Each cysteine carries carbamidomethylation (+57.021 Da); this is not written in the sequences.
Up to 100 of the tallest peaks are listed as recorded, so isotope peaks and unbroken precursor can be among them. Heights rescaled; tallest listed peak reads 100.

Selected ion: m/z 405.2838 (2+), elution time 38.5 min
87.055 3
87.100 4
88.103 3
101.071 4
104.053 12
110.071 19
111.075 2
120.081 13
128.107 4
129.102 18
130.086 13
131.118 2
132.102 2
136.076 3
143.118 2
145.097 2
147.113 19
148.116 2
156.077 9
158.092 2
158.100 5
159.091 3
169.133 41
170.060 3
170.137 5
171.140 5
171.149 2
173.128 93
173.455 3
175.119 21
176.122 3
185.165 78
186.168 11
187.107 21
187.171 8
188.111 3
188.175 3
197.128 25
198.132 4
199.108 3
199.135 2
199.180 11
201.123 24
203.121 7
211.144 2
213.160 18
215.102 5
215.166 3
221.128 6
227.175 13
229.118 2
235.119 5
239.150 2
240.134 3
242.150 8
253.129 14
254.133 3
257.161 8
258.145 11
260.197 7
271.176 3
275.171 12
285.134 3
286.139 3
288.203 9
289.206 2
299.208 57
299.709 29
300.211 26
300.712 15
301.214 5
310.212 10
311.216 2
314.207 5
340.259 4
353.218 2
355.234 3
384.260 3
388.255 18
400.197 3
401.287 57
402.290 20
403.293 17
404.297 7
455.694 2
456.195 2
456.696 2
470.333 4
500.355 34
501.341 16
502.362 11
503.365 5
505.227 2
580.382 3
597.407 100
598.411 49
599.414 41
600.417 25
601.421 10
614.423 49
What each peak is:
| m/z | ion |
|---|---|
| 158.092 | y(1)-NH3 |
| 175.119 | y(1) |
| 176.122 | y(1) isotope |
| 185.165 | a(2) |
| 186.168 | a(2) isotope |
| 213.160 | b(2) |
| 271.176 | y(2)-NH3 |
| 288.203 | y(2) |
| 289.206 | y(2) isotope |
| 299.208 | y(5)++ |
| 299.709 | y(5)++ isotope |
| 310.212 | b(3) |
| 311.216 | b(3) isotope |
| 384.260 | y(3)-NH3 |
| 401.287 | y(3) |
| 402.290 | y(3) isotope |
| 500.355 | y(4) |
| 580.382 | y(5)-NH3 |
| 597.407 | y(5) |
| 598.411 | y(5) isotope |
Best candidate: VLPVIIR - secure, 99%
Theoretical neutral mass: 808.5535 Da | Intensity explained: 39% | Cleavages seen: 5 of 6 | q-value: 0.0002 | Protein match: Nucleoside permease NupC (nupC, P0AFF2) | Position in protein: 113-119 | Stretches of unproven order: V1-L2

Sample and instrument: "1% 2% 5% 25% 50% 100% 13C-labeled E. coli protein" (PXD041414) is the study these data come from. The sample material stems from Escherichia coli. Conditions of this sample: material: cells; medium: M9 minimal medium with glucose; extract: TCA-acetone protein extract, FASP tryptic digest; treatment: 13C-glucose labelling; dose: 5% 13C atom abundance. The enzyme used for digestion was trypsin. Measured on Orbitrap Fusion (HCD).